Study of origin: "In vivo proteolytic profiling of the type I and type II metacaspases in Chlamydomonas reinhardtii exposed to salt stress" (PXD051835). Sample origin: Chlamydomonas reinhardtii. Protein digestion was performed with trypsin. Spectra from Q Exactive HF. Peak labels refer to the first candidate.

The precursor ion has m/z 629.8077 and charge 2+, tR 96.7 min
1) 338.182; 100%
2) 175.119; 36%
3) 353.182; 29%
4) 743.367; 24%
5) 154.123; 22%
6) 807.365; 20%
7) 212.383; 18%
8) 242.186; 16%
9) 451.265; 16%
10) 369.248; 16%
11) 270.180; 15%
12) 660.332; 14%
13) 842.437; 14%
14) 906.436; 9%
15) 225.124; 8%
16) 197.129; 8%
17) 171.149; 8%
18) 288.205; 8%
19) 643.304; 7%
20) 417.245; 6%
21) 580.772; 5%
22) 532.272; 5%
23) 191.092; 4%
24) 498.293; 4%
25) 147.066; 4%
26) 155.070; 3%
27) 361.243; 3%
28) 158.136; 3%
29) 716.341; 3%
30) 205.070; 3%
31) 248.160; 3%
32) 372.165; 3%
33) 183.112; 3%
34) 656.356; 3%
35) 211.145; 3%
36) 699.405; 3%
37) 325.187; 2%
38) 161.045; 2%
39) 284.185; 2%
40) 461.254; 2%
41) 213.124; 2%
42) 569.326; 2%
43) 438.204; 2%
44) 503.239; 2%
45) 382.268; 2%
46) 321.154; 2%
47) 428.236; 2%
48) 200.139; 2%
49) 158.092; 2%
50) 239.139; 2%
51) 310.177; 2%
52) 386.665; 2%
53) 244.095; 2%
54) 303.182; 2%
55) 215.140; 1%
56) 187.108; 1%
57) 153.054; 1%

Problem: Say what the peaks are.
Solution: 175.119 [y1] | 288.205 [y2] | 417.245 [y3] | 532.272 [y4] | 660.332 [y5] | 807.365 [y6] | 906.436 [y7] | 225.124 [b2] | 353.182 [b3] | 158.092 [y1-NH3] | 643.304 [y5-NH3] | 743.367 [y6-CH4SO] | 842.437 [y7-CH4SO] | 197.129 [a2] | 325.187 [a3]

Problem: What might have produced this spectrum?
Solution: [Gln->pyro-Glu]-QLQVM[Oxidation]QDELR (prob. 99%)

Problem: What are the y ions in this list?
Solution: y1, y2, y3, y4, y5, y6 and y7.

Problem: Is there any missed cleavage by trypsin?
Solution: Count: 0.

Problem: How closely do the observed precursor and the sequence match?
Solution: The calculated m/z comes out at 629.8084, for an error of -1.2 ppm.

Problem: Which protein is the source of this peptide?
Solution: Uncharacterized protein (CHLRE_10g461350v5, A0A2K3DBW7), residues 204 to 213.